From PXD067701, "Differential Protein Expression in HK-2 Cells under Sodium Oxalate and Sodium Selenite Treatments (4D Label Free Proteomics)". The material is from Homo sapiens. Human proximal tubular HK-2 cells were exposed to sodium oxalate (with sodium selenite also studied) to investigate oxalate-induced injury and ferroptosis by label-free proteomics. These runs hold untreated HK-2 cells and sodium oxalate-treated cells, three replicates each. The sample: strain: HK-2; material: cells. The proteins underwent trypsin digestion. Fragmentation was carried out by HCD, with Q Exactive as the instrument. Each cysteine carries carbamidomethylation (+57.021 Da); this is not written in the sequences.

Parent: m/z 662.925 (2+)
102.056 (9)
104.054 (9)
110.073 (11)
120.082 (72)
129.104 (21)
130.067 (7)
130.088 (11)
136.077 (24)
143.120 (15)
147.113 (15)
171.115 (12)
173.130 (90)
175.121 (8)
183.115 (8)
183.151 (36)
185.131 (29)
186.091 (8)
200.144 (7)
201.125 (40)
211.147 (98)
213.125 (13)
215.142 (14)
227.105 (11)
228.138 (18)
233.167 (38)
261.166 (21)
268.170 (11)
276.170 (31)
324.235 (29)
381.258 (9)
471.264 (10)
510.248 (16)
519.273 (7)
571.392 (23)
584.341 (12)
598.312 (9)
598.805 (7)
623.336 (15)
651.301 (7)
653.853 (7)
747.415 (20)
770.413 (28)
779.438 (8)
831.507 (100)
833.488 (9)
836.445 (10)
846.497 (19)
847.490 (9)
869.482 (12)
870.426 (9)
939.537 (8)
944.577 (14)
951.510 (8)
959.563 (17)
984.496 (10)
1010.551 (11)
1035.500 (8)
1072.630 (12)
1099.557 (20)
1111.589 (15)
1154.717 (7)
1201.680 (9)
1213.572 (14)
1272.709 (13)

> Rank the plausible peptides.
VAPLIPYPLITK
Certainty: 99%

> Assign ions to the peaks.
y1-H2O 129.104, y1-NH3 130.088, imm Y 136.077, a2 143.120, y1 147.113, b2 171.115, b3 268.170, b4 381.258, y5 571.392, y7 831.507, b8-H2O 833.488, y8 944.577, y10 1154.717

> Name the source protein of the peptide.
RNA-binding protein 25 (RBM25, P49756), residues 250 to 261.

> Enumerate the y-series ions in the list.
y1, y5, y7, y8 and y10.

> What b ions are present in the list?
b2, b3 and b4.